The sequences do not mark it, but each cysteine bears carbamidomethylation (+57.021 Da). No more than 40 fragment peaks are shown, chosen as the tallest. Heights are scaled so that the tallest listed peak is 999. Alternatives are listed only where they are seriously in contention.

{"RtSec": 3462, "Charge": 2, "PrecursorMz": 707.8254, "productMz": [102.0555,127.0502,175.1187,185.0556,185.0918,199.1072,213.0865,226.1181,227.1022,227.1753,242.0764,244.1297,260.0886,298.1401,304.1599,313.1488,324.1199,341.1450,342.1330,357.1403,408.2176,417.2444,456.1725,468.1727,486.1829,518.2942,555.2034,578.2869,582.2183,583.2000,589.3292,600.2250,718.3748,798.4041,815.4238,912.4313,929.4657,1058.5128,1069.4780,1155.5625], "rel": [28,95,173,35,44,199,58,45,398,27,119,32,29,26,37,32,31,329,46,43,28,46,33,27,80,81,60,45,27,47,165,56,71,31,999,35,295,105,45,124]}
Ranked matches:
#1 GSDPENPEATIER (prob. 0.99)
Chemical formula: C57H91N17O25
Calculated monoisotopic mass: 1413.6372 Da
Mass error: -0.7 ppm
Share of listed intensity explained: 92%
Bonds covered: 10 of 12
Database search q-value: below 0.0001
Order not shown by the fragments: G1-D3
Peak annotations:
y1 +R	175.12
y2 +E	304.16
y3 +I	417.24
y4 +T	518.29
y5 +A	589.33
y6 +E	718.37
y7 +P	815.42
y7 2+	408.22
y8 +N	929.47
y9 +E	1058.51
y10 +P	1155.56
y10 2+	578.29
b3 +GSD	260.09
b4 +P	357.14
b5 +E	486.18
b6 +N	600.23
y7-NH3	798.40
y8-NH3	912.43
b2-H2O	127.05
b3-H2O	242.08
b5-H2O	468.17
b6-H2O	582.22
b6-NH3	583.20
int(DP-CO)	185.09
int(PE-CO)	199.11
int(DP)	213.09
int(PE)	227.10
int(PEA)	298.14
int(PEN)	341.15
int(DPEN)	456.17
immonium E	102.06

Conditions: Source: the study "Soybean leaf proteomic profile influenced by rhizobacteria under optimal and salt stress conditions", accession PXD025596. This sample is of Glycine max origin. Sample details: material: leaf; setting: growth chamber, vermiculite; time: 28 days after planting. The enzyme used for digestion was trypsin. Instrument: Q Exactive HF.